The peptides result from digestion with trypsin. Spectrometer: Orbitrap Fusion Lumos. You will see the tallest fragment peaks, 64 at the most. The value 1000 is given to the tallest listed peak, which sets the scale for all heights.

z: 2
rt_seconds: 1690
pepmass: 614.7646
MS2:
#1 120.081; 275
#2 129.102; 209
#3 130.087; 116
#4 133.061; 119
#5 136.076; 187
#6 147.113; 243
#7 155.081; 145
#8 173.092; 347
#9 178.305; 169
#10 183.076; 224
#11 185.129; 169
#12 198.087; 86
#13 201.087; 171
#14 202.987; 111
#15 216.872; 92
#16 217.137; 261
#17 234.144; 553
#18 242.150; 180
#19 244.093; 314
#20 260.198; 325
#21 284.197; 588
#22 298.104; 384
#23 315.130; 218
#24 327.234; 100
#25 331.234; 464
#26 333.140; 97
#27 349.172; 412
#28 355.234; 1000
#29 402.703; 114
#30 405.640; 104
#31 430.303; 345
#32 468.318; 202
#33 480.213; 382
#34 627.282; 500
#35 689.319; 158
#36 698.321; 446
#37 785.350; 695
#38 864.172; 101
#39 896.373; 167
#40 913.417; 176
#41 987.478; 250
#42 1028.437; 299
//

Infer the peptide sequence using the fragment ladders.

Neutral precursor mass: 1227.515 Da, from m/z 614.7646 at charge 2+.

y series, read from the C-terminus, beginning at water plus a proton (19.018):
y1 147.113: +128.095 = K
y2 234.144: +87.031 = S
y3 349.172: +115.028 = D
y4 480.213: +131.041 = M
y5 627.282: +147.069 = F
y6 698.321: +71.039 = A
y7 785.350: +87.029 = S
y8 913.417: +128.067 = Q
y9 1028.437: +115.020 = D
MH+ minus the last y ion: 200.08 = a gap, perhaps A + E

Together the steps give [200.08]DQSAFMDSK, with each open stretch written as its mass.

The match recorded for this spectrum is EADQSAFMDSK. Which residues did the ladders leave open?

EA accounts for the 200.08 gap (calc. 200.080).
Whole peptide: calculated 1227.508 Da, measured 1227.515.

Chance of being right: 99%
Matched peaks: {"120.081": "immonium F", "129.102": "y1-H2O", "130.087": "y1-NH3", "147.113": "y1", "173.092": "a2", "183.076": "b2-H2O", "201.087": "b2", "234.144": "y2", "244.093": "internal DQ", "298.104": "b3-H2O", "315.130": "internal ADQ", "349.172": "y3", "480.213": "y4", "627.282": "y5", "698.321": "y6", "785.350": "y7", "913.417": "y8", "1028.437": "y9"}